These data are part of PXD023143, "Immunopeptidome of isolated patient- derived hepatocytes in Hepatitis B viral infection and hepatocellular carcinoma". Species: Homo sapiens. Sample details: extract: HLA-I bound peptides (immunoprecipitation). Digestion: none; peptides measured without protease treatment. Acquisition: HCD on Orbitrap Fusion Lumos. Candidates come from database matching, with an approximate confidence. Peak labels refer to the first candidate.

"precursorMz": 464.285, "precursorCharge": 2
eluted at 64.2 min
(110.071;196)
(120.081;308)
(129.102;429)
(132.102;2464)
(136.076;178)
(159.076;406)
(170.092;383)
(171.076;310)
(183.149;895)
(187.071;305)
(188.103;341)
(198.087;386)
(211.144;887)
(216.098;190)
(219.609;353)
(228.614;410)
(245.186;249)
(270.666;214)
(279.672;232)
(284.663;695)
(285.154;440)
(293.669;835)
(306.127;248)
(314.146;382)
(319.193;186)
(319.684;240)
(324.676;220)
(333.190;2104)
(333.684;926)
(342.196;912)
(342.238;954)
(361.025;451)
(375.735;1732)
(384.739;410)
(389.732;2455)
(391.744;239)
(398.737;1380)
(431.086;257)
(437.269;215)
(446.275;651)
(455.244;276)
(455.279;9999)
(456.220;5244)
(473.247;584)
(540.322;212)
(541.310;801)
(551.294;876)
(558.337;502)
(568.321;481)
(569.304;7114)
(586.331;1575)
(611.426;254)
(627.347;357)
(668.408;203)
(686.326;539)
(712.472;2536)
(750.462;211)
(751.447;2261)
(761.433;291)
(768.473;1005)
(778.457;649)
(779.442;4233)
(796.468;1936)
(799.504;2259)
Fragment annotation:
ion	m/z
y1 +I	132.102
y2 +L	245.186
y3 +P	342.238
y5 +RL	611.426
y6 +T	712.472
y7 +S	799.504
b2 +QS	216.098
b4 +TR	473.247
b5 +L	586.331
b5^2+	293.669
b6^2+ +P	342.196
b7 +L	796.468
b7^2+	398.737
y7-17^2+	391.744
b2-18	198.087
b4-17	456.220
b4-17^2+	228.614
b5-18	568.321
b5-17	569.304
b5-18^2+	284.663
b5-17^2+	285.154
b6-18^2+	333.190
b6-17^2+	333.684
b7-18	778.457
b7-17	779.442
b7-18^2+	389.732
a2	188.103
a5	558.337
a7	768.473
precursor-18^2+	455.279
internal-LP-28	183.149
internal-LP	211.144
Suggested sequence: QSTRLPLI
Confidence: 99%
Mods: none; Molecular formula: C41H74N12O12; Theoretical neutral mass: 926.5549 Da; Backbone bonds with an ion: 7 of 7; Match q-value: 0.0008; Protein match: DNA-dependent protein kinase catalytic subunit (PRKDC, P78527); Species: Homo sapiens; Observed mass: 926.555 Da; Order not shown by the fragments: none